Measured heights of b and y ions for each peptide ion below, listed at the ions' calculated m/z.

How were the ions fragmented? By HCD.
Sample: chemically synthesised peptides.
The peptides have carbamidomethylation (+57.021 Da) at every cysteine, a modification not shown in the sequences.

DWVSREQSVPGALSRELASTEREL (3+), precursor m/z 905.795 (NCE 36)
302.114 100 b2
417.246 50 y3
734.368 17 y6
805.405 50 y7
814.934 67 y15 2+
834.926 17 b15 2+
907.984 33 y17 2+
918.489 33 y8
972.013 33 y18 2+
988.448 33 b8
1036.535 33 y19 2+
1087.517 50 b9
1150.069 50 b21 2+

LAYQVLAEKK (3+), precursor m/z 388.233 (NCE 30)
147.113 53 y1
185.128 42 b2
275.208 58 y2
294.689 9 y5 2+
348.192 16 b3
404.250 24 y3
408.253 5 y7 2+
475.287 100 y4
476.250 21 b4
489.785 19 y8 2+
525.303 22 y9 2+
575.319 28 b5
588.372 88 y5
687.440 98 y6
815.499 45 y7

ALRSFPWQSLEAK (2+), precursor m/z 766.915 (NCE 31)
147.113 47 y1
185.128 3 b2
218.150 100 y2
336.695 11 b6 2+
341.230 14 b3
347.193 25 y3
428.262 8 b4
429.735 8 b7 2+
460.277 17 y4
493.764 33 b8 2+
537.280 33 b9 2+
547.309 39 y5
575.330 50 b5
593.822 3 b10 2+
658.343 17 b11 2+
672.383 8 b6
675.367 8 y6
858.462 42 b7
958.499 42 y8
986.521 53 b8
1073.553 44 b9
1105.568 8 y9
1186.637 33 b10
1192.600 11 y10
1315.679 89 b11
1386.716 31 b12

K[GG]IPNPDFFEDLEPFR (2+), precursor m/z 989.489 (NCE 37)
175.119 15 y1
356.229 17 b2
419.240 63 y3
548.283 10 y4
661.367 70 y5
706.330 8 y11 2+
776.394 31 y6
905.436 20 y7
1052.505 36 y8
1199.573 70 y9
1314.600 19 y10
1411.653 76 y11
1525.696 10 y12
1622.749 100 y13

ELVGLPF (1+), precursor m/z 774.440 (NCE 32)
243.134 20 b2
263.139 100 y2
342.202 6 b3
376.223 3 y3
399.224 40 b4
512.308 7 b5

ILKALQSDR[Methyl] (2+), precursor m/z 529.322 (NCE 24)
189.135 7 y1
227.175 14 b2
304.162 1 y2
355.270 5 b3
391.194 6 y3
416.238 100 y7 2+
426.307 11 b4
472.780 28 y8 2+
519.252 14 y4
539.392 7 b5
632.336 25 y5
667.450 3 b6
703.373 51 y6
831.468 30 y7
869.509 4 b8

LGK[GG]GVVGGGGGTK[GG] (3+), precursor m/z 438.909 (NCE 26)
171.113 3 b2
181.605 2 y2 2+
210.116 3 y3 2+
238.627 4 y4 2+
261.156 43 y1
267.138 14 y5 2+
285.174 7 b5 2+
295.648 20 y6 2+
324.159 16 y7 2+
334.708 8 b6 2+
362.203 24 y2
373.693 13 y8 2+
391.730 2 b8 2+
413.251 9 b3
419.225 24 y3
470.272 5 b4
476.246 29 y4
527.786 2 b12 2+
533.268 53 y5
569.341 96 b5
572.807 7 y11 2+
590.289 42 y6
601.318 16 y12 2+
647.311 100 y7
668.409 40 b6
725.430 13 b7
746.379 12 y8
782.452 6 b8
839.473 4 b9
896.495 1 b10
902.469 2 y10
953.516 1 b11

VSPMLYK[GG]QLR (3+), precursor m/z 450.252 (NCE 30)
175.119 30 y1
187.108 50 b2
288.203 24 y2
329.703 5 y4 2+
411.235 15 y5 2+
416.262 46 y3
467.777 12 y6 2+
528.285 3 b5
533.297 12 y7 2+
581.824 94 y8 2+
625.340 12 y9 2+
658.399 49 y4
821.463 82 y5
934.547 100 y6
1065.587 40 y7

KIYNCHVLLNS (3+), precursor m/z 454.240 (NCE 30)
106.050 37 y1
220.093 4 y2
242.186 3 b2
405.250 1 b3
408.695 57 b6 2+
458.229 100 b7 2+
514.771 93 b8 2+
571.313 18 b9 2+
628.334 10 b10 2+
679.323 4 b5
816.382 24 b6
915.451 7 b7
1028.535 3 b8

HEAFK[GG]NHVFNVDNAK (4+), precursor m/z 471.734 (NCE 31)
147.113 25 y1
218.150 33 y2
267.109 39 b2
326.823 3 b7 3+
332.193 30 y3
338.146 14 b3
447.220 100 y4
485.214 8 b4
489.731 23 b7 2+
539.265 27 b8 2+
546.288 31 y5
556.262 10 b13 3+
612.799 26 b9 2+
660.331 19 y6
669.821 38 b10 2+
807.400 13 y7
841.395 4 b6
906.468 3 y8

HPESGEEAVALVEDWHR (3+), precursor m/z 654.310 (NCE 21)
175.119 13 y1
235.119 35 b2
312.178 11 y2
419.172 23 b8 2+
421.201 16 y6 2+
468.707 45 b9 2+
477.743 16 y7 2+
498.257 15 y3
504.225 73 b10 2+
513.262 24 y8 2+
560.767 50 b11 2+
562.796 8 y9 2+
610.301 34 b12 2+
613.284 24 y4
742.327 61 y5
766.300 10 b7
799.384 10 y14 2+
837.337 34 b8
841.395 47 y6
863.905 68 y15 2+
893.905 21 b16 2+
912.432 100 y16 2+
936.406 23 b9
954.479 35 y7
1007.443 42 b10
1025.516 29 y8
1120.527 10 b11

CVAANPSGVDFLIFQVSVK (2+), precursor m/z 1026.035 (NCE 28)
260.106 38 b2
331.143 62 b3
333.213 10 y3
402.181 40 b4
432.282 7 y4
516.224 41 b5
560.340 10 y5
707.409 29 y6
768.427 31 y14 2+
856.398 5 b9
933.577 6 y8
1080.645 8 y9
1195.672 22 y10
1351.762 9 y12
1438.794 7 y13
1535.847 100 y14
1649.890 19 y15

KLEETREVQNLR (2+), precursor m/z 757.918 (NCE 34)
175.119 5 y1
508.286 5 y8 2+
572.807 3 y9 2+
629.373 1 y5
758.416 100 y6